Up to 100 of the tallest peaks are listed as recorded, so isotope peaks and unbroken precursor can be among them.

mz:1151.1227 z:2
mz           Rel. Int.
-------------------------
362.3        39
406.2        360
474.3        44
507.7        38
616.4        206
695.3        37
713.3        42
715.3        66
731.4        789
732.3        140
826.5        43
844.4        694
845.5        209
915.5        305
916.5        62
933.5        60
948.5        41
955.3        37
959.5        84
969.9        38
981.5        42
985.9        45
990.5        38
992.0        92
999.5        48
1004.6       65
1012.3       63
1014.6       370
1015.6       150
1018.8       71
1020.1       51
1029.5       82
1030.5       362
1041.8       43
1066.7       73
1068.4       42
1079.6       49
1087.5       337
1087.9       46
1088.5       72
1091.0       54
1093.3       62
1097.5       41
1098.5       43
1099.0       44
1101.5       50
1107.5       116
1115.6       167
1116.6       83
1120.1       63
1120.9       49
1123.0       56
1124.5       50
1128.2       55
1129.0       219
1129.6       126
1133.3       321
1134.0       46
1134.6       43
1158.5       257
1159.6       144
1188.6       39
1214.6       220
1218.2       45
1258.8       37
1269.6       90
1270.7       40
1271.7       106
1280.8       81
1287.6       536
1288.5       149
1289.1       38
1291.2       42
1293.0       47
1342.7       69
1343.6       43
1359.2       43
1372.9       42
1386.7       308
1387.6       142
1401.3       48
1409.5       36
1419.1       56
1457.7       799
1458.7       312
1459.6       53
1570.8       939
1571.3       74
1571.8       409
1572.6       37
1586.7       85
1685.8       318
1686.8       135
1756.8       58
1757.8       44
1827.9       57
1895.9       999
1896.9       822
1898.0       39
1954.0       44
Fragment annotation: 474.3 (y3 +WLR), 715.3 (y6 +VAA), 959.5 (y8 +DE), 1030.5 (y9 +A), 1087.5 (y10 +G), 1158.5 (y11 +A), 1287.6 (y12 +E), 1386.7 (y13 +V), 1457.7 (y14 +A), 1570.8 (y15 +I), 1685.8 (y16 +D), 1895.9 (y18 +PL), 948.5 (y18^2+), 406.2 (b1 +[+304.2071]-T), 731.4 (b4 +PLD), 915.5 (b6 +IA), 1014.6 (b7 +V), 1214.6 (b9 +EA), 1271.7 (b10 +G), 1342.7 (b11 +A), 1586.7 (b13 +DE), 1756.8 (b15 +VA), 1827.9 (b16 +A), 1269.6 (y12-H2O), 713.3 (b4-H2O), 1115.6 (a8), 616.4 (b3 or y5), 844.4 (y7 or b5), 732.3 (b4 iso1), 916.5 (b6 iso1), 1015.6 (b7 iso1), 1159.6 (y11 iso1), 1270.7 (y12-H2O iso1), 1288.5 (y12 iso1), 1343.6 (b11 iso1), 1387.6 (y13 iso1), 1458.7 (y14 iso1), 1686.8 (y16 iso1), 1757.8 (b15 iso1), 1896.9 (y18 iso1)
Matches:
1. [+304.2071]-TPLDIAVEAGADEVAAWLR	99%
Modifications: a TMTpro tag on the N-terminus
Share of listed intensity explained: 72%
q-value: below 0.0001
Taxon: Streptomyces formicae
Precursor neutral mass: 2300.231 Da

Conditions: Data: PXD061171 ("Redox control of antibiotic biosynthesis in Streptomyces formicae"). This one is from Streptomyces formicae. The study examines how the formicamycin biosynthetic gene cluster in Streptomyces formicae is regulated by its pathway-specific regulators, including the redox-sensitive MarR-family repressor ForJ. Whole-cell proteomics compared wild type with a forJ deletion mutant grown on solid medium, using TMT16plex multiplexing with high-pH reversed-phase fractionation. Sample details: material: whole-cell biomass; medium: SFM agar; time: 5 days growth. Digestion of the proteins employed trypsin. Acquisition: CID on Orbitrap Eclipse. MS2 resolution: low (0.5 m/z tolerance).